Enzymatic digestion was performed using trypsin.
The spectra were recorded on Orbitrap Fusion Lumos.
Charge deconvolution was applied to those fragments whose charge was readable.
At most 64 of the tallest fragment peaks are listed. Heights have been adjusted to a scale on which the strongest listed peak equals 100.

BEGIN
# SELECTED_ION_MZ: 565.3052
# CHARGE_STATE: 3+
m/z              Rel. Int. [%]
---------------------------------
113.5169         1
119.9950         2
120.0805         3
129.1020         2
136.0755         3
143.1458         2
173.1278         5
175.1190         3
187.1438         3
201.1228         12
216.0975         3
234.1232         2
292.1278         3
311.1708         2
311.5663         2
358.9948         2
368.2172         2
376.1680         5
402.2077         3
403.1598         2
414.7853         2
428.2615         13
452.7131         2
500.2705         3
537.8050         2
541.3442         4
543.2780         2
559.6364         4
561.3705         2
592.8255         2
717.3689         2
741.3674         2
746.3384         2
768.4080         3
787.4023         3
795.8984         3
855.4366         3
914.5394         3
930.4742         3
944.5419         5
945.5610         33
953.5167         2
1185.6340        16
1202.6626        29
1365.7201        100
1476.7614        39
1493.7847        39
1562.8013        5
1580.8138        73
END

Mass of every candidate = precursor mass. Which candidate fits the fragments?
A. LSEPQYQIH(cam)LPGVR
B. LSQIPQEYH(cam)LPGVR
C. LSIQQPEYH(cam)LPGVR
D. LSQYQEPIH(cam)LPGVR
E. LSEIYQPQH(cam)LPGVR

D; LSQYQEPIH(cam)LPGVR.

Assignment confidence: 0.90
Ions assigned:
y11+ 1365.7201
y13+ 1580.8138
y12+ 1493.7847
y12-NH3+ 1476.7614
y8+ 945.5610
y10+ 1202.6626
y10-NH3+ 1185.6340
y4+ 428.2615
b2+ 201.1228
y13-H2O+ 1562.8013
a2+ 173.1278
y5+ 541.3442
internal-QY 292.1278
Imm-Y 136.0755
internal-SQ 216.0975
y1+ 175.1190
b3-H2O+ 311.1708
y10-H2O++ 592.8255
y9++ 537.8050
y6++ 368.2172